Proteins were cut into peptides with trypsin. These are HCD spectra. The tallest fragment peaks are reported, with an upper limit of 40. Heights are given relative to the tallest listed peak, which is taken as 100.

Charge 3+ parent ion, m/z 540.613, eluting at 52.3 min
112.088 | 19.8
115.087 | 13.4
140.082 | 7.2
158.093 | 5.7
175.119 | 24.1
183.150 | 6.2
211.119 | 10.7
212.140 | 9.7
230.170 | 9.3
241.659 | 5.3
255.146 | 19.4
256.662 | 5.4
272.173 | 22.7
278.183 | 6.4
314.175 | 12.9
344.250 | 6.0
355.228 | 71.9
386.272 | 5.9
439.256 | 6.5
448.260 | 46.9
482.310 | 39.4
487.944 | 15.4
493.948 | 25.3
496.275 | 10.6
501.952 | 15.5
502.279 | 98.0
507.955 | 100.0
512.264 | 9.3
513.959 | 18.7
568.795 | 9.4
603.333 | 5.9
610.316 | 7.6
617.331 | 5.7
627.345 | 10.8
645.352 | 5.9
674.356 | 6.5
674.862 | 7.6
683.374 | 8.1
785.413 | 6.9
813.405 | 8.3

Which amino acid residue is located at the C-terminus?
That is arginine (R).

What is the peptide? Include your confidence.
(+229.16)-RGS(+79.97)DGEARPLPR
Confidence: confident
Alternatives: nothing close

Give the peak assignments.
112.088 is immonium R-NH3 | 158.093 is y1-NH3 | 175.119 is y1 | 230.170 is whole tag | 241.659 is y4²⁺ | 255.146 is y2-NH3 | 256.662 is b3-H3PO4²⁺ | 272.173 is y2 | 314.175 is b4-H3PO4²⁺ | 355.228 is y6²⁺ | 386.272 is b1 | 439.256 is y8-H2O²⁺ | 448.260 is y8²⁺ | 482.310 is y4 | 507.955 is parent-H3PO4³⁺ | 568.795 is y11-H3PO4²⁺ | 627.345 is b4-H3PO4 | 813.405 is b6-H3PO4

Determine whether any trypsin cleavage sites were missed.
The peptide has 1, after R1.

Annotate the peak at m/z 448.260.
m/z 448.260 is labelled y8²⁺, which refers to the last 8 residues (GEARPLPR), charge 2+.

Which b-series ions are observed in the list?
b1.